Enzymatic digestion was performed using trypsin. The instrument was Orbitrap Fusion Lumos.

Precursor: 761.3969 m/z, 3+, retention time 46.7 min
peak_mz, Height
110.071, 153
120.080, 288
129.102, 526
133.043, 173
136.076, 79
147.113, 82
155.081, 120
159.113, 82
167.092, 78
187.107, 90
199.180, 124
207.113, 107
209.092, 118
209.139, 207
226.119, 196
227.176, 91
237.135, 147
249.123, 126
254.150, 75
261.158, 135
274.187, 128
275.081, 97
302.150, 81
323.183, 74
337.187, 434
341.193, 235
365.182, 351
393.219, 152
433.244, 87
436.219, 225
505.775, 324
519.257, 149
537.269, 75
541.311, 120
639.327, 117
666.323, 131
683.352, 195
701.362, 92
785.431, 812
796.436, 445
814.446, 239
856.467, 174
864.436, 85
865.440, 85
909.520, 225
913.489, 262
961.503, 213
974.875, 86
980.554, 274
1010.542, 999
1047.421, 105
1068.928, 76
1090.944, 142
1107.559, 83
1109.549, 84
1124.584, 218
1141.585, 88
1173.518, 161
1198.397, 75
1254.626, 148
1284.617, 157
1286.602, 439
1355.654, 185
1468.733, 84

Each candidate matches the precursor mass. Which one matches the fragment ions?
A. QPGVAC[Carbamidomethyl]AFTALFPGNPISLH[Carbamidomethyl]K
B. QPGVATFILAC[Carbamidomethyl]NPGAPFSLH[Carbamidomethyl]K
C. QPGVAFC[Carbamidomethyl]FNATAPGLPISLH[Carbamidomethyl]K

Option B.

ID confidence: probable
Interpreted peaks: {"1010.542": "y9", "785.431": "y6", "129.102": "y1-H2O", "796.436": "b8-H2O", "365.182": "b4-NH3", "505.775": "y9^2+", "120.080": "imm F", "980.554": "b10-H2O", "913.489": "y8", "814.446": "b8", "341.193": "y2", "909.520": "b9-H2O", "436.219": "b5-NH3", "1124.584": "y10", "226.119": "b2", "683.352": "b7-H2O", "1355.654": "y12", "856.467": "y7", "133.043": "imm C(cam)", "1284.617": "y11", "110.071": "imm H", "393.219": "y6^2+", "1254.626": "b12-H2O", "261.158": "FI internal", "249.123": "TF internal", "199.180": "IL-CO internal", "541.311": "y4", "155.081": "PG internal", "209.092": "b2-NH3", "639.327": "PFSLH[Carbamidomethyl] internal", "275.081": "C[Carbamidomethyl]N internal", "701.362": "b7", "227.176": "IL internal", "1141.585": "parent^2+", "433.244": "ATFI internal", "1468.733": "y13", "1107.559": "y10-NH3", "147.113": "y1", "254.150": "PGV internal", "537.269": "b6-NH3", "323.183": "y2-H2O"}